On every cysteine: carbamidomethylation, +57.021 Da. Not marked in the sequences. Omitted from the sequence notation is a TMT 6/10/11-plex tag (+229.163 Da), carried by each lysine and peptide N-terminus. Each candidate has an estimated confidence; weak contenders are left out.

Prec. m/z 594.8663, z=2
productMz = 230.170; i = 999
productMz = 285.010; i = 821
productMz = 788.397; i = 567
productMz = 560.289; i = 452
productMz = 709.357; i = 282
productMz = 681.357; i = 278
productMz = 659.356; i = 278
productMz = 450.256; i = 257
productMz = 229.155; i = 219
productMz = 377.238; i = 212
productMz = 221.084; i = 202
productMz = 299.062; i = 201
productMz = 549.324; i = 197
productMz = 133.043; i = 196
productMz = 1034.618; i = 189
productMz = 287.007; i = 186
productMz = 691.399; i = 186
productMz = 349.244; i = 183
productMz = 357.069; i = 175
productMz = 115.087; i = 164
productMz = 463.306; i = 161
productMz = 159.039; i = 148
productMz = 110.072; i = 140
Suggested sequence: FISNLRPI
Confidence: 0.70
Other candidates: nothing close
Observed mass: 1187.718 Da
What each peak is: 229.155 is y2, 230.170 is whole tag, 349.244 is a1, 377.238 is b1, 691.399 is b4

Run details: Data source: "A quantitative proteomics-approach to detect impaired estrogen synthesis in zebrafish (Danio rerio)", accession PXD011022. Organism(s): Danio rerio. The sample: material: liver; time: 21 days exposure. Protein cleavage by trypsin. Spectrometer: Q Exactive.